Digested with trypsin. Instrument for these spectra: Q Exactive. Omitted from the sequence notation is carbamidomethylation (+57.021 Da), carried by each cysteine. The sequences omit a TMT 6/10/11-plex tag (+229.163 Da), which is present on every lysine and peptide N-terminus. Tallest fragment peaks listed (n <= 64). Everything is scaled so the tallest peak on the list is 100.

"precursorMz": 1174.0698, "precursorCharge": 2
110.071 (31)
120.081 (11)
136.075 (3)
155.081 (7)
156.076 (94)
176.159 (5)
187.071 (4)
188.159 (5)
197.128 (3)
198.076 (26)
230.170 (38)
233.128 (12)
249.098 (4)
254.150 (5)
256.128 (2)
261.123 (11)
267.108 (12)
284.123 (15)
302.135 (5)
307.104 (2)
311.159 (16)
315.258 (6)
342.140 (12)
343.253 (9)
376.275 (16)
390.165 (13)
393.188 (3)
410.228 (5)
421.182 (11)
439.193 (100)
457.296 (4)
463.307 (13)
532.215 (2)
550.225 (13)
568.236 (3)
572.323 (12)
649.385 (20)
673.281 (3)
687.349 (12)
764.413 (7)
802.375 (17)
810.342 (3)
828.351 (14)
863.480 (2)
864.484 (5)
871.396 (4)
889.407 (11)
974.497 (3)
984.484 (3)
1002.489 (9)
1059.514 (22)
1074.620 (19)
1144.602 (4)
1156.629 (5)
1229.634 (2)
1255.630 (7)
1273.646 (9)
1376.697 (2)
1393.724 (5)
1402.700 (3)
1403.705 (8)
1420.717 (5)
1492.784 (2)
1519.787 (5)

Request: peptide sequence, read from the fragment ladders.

At charge 2+, a precursor m/z of 1174.0698 gives a neutral mass of 2346.125 Da.

y ladder, read from the C-terminal end, beginning with water plus a proton (19.018):
y1 156.076: +137.058 = H
y? 342.140: +186.064 = a mass that would fit W, or A + D, or E + G
y? 439.193: +97.053 = P
y? 568.236: +129.043 = E
y? 828.351: +260.115 = a mass that would fit L/I + M(+15.99), or P + Y
From the final y ion to the full peptide (MH+): 1518.78 = unidentified residues

Reading the b ions from the N-terminus, with a proton (1.007) as the start:
b1 343.253: +342.246 = L/I with the terminal +229.16
b2 457.296: +114.043 = N
b3 572.323: +115.027 = D
b4 687.349: +115.026 = D
b5 802.375: +115.026 = D
b6 889.407: +87.032 = S
b7 1002.489: +113.082 = L/I
b8 1059.514: +57.025 = G
b10 1273.646: +214.132 = a mass that would fit L/I + T
b11 1420.717: +147.071 = F
b12 1519.787: +99.070 = V

Combined: LNDDDSLG[214.132 Da]FV[260.115 Da]EP[186.064 Da]H. These steps give only the mass of each gap. L = Leu or Ile.

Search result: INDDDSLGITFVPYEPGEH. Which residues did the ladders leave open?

214.132 = IT (calculated 214.132)
260.115 = PY (calculated 260.116)
186.064 = GE (calculated 186.064)
Whole peptide: calculated 2346.122 Da, measured 2346.125.

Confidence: confident
Identified fragments:
  110.071 imm H
  120.081 imm F
  136.075 imm Y
  155.081 int(PG)
  156.076 y_1
  187.071 int(GE)
  197.128 int(VP)
  230.170 intact tag
  233.128 int(PY-CO)
  261.123 int(PY)
  267.108 y_2-H2O
  284.123 int(EPG)
  315.258 a_1
  342.140 y_3
  343.253 b_1
  390.165 int(PYE)
  421.182 y_4-H2O
  439.193 y_4
  457.296 b_2
  550.225 y_5-H2O
  568.236 y_5
  572.323 b_3
  673.281 int(PYEPGE)
  687.349 b_4
  802.375 b_5
  810.342 y_7-H2O
  828.351 y_7
  871.396 b_6-H2O
  889.407 b_6
  974.497 a_7
  984.484 b_7-H2O
  1002.489 b_7
  1059.514 b_8
  1255.630 b_10-H2O
  1273.646 b_10
  1402.700 b_11-H2O
  1420.717 b_11
  1519.787 b_12